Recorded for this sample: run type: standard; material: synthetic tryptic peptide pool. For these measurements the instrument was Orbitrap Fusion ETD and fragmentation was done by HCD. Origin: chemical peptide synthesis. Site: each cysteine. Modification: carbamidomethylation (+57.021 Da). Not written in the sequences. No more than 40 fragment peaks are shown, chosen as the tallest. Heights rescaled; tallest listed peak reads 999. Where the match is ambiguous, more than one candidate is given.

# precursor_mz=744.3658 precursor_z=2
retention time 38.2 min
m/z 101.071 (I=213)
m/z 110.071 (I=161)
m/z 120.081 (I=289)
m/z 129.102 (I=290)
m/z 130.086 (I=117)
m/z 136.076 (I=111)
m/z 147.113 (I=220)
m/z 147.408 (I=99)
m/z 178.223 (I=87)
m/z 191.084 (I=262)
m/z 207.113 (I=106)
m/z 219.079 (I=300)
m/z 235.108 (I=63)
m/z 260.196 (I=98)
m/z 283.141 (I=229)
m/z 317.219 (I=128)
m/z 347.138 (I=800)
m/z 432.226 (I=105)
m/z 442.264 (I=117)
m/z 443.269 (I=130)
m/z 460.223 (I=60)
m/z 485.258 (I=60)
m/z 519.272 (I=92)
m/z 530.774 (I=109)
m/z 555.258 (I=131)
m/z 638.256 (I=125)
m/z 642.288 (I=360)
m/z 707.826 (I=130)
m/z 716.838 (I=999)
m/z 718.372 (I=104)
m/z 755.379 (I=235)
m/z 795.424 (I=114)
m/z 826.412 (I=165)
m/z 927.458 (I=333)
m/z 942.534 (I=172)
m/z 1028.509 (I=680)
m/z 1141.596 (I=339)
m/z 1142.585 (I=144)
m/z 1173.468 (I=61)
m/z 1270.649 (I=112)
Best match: M[Oxidation]AQITTAISCFTK
Est. probability: 0.99
Modified residues: oxidation on M1; Elemental formula: C63H106N16O21S2; Precursor mass error: +0.7 ppm; Matched intensity: 62%; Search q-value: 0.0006; Peptide ends: one end was not made by the enzyme
Peak identities:
m/z 101.071: imm(Q)
m/z 120.081: imm(F)
m/z 129.102: y1-18
m/z 130.086: y1-17
m/z 147.113: y1
m/z 191.084: a2
m/z 219.079: b2
m/z 283.141: b3-64
m/z 347.138: b3
m/z 432.226: a4
m/z 460.223: b4
m/z 555.258: y4
m/z 642.288: y5
m/z 755.379: y6
m/z 826.412: y7
m/z 927.458: y8
m/z 1028.509: y9
m/z 1141.596: y10
m/z 1142.585: y10+i